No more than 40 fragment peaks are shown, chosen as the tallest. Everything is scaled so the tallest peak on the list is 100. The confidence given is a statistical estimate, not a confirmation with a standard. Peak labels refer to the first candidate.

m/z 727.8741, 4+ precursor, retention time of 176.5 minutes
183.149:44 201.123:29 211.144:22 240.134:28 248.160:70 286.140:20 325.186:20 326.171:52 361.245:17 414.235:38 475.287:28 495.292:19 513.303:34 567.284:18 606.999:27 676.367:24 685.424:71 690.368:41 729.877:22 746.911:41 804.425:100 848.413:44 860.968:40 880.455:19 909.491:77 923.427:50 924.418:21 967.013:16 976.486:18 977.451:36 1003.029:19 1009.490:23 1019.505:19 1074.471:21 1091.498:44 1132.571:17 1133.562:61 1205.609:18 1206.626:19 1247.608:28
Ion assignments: y2 +TK at 248.160; y3 +I at 361.245; y4 +N at 475.287; y6 +PI at 685.424; y11++ at 690.368; y12++ +I at 746.911; y13++ +D at 804.425; y14++ +L at 860.968; y15++ +P at 909.491; b3 +VGE at 286.140; b4 +K at 414.235; b5 +V at 513.303; b6 +Y at 676.367; b8 +GD at 848.413; b9 +E at 977.451; b10 +N at 1091.498; b5-H2O at 495.292; b10-NH3 at 1074.471; PL-CO internal at 183.149; PL internal at 211.144; NPL internal at 325.186; PLD internal at 326.171
Best candidate: VGEKVYGDENPLDIFFREDPINITK
Probability: 99%
Other candidates: n/a
Modifications: none
Formula: C132H202N32O42
Calculated mass: 2907.4654 Da
Precursor mass error: +0.6 ppm
Cleavages seen: 15 of 24
Observed mass: 2907.467 Da
Stretches of unproven order: V1-E3, G7-D8, F15-D19, P20-I21, T24-K25

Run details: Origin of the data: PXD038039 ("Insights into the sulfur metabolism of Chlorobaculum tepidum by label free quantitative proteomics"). The sample was taken from Chlorobaculum tepidum TLS. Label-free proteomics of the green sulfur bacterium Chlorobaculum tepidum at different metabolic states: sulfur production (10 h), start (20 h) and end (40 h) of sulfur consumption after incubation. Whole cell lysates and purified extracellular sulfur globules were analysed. Sample details: material: whole cell lysate; time: 40 hours post incubation. For digestion, trypsin was used. Dissociation method: HCD.